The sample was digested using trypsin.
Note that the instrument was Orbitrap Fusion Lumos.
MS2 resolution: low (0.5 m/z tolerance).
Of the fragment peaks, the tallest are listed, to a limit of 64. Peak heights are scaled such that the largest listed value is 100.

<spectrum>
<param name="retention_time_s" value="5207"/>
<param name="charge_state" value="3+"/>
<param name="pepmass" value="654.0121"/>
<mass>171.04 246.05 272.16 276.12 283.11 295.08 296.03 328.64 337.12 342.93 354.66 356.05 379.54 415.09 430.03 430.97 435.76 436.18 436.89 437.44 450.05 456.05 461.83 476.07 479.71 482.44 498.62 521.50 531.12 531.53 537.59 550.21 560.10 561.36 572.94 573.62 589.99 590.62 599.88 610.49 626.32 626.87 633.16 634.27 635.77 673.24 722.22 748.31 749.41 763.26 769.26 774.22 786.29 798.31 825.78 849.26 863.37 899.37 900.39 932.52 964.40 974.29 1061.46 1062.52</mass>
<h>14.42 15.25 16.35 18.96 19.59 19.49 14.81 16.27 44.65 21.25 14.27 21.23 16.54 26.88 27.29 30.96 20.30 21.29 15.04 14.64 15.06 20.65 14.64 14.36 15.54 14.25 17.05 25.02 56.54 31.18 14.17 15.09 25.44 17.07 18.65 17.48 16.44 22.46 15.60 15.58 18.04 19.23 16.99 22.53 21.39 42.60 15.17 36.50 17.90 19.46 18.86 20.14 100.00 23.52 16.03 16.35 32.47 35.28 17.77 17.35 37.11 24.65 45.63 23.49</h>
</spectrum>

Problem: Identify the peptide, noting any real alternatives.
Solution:
- M(+15.99)FQHILLPTDGSELSKK, very high, 99%

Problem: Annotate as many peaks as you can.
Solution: b2+ = 295.08, b5++ = 337.12, b8++ = 498.62, y10++ = 531.12, b4+ = 560.10, b11-H2O++ = 626.32, b5+ = 673.24, y7+ = 748.31, y7+ 13C = 749.41, b6-NH3+ or y14++ = 769.26, b6+ = 786.29, y8+ = 863.37, b7+ = 899.37, b7+ 13C = 900.39, y9+ = 964.40, y10+ = 1061.46, y10+ 13C = 1062.52

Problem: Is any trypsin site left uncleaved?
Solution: Yes: after K16 (1 in all).